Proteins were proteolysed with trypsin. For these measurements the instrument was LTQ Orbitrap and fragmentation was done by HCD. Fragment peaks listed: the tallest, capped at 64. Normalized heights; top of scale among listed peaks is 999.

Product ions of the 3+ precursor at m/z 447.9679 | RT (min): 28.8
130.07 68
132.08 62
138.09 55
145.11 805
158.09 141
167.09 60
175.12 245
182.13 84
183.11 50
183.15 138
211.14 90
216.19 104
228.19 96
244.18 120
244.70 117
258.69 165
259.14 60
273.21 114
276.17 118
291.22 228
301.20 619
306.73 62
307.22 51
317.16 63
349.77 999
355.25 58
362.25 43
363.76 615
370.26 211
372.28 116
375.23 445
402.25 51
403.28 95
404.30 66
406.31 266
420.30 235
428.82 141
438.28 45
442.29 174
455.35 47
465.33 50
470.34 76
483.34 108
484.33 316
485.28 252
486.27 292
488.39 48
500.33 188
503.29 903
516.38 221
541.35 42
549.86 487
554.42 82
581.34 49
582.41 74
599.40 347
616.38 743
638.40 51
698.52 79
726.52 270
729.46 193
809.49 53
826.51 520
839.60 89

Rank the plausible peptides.
[iTRAQ4plex]-VK[iTRAQ4plex]PLLQVTR (0.99)

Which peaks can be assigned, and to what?
y(1)-NH3: 158.09
y(1): 175.12
internal PL-CO: 183.15
internal PL: 211.14
a(1): 216.19
b(1): 244.18
b(2)++: 258.69
y(2)-NH3: 259.14
y(2): 276.17
b(3)++: 307.22
b(4)-NH3++: 355.25
b(4)++: 363.76
internal K[iTRAQ4plex]P: 370.26
y(3): 375.23
b(5)++: 420.30
parent-NH3+++: 442.29
internal K[iTRAQ4plex]PL: 483.34
b(6)++: 484.33
y(4)-H2O: 485.28
y(4)-NH3: 486.27
a(2): 488.39
y(4): 503.29
b(2): 516.38
y(8)-NH3++: 541.35
y(8)++: 549.86
y(5): 616.38
a(4): 698.52
b(4): 726.52
y(6): 729.46
y(7)-NH3: 809.49
y(7): 826.51
b(5): 839.60

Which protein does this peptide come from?
Myosin-10 (MYH10, P35580), residues 841 to 849; it is shared, with other genes numbering 2.

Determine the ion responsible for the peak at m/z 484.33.
Peak at m/z 484.33, assigned b(6)++: the first 6 residues (VKPLLQ), charge 2+.

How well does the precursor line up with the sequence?
Expected m/z 447.9655; deviation +5.3 ppm.